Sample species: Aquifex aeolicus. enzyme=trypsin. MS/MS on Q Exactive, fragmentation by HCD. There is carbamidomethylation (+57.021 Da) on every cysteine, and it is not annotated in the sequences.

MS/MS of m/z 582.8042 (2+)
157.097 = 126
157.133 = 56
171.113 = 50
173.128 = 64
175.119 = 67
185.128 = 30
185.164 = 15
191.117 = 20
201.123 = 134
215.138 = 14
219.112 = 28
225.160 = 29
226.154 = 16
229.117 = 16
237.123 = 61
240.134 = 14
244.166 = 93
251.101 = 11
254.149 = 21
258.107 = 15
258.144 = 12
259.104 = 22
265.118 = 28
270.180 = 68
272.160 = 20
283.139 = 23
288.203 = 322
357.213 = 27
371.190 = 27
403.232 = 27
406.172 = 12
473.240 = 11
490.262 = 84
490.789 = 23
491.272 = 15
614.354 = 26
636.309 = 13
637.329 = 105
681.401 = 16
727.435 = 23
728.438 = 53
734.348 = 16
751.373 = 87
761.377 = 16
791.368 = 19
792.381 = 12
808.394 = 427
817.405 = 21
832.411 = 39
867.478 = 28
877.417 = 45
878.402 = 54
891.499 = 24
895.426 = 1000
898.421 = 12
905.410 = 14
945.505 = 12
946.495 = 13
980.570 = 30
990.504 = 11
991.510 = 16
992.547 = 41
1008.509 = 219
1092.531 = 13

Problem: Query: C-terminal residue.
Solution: Arginine, i.e. R.

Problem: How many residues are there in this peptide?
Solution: It contains 11 residues.

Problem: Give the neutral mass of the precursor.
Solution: From (m/z − 1.00728) × 2 we get 1163.594 Da.

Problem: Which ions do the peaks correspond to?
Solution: y1+ +R at 175.12; y2+ +L at 288.20; y3+ +D at 403.23; y4+ +S at 490.26; y5+ +F at 637.33; y6+ +N at 751.37; y7+ +G at 808.39; y8+ +S at 895.43; y9+ +I at 1008.51; b2+ +GV at 157.10; b3+ +I at 270.18; b4+ +S at 357.21; y4-NH3+ at 473.24; y6-NH3+ at 734.35; y7-NH3+ at 791.37; y8-NH3+ at 878.40; internal-IS-CO at 173.13; internal-IS at 201.12; internal-DL at 229.12; internal-ISG-H2O at 240.13; internal-ISG at 258.14; internal-SGN at 259.10; internal-SGNF at 406.17

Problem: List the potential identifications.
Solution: GVISGNFSDLR, 99%

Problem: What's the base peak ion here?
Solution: m/z 895.426: y8+, the last 8 residues (SGNFSDLR), charge 1+.

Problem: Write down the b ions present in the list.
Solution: b2, b3 and b4.

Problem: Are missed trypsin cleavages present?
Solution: None were missed.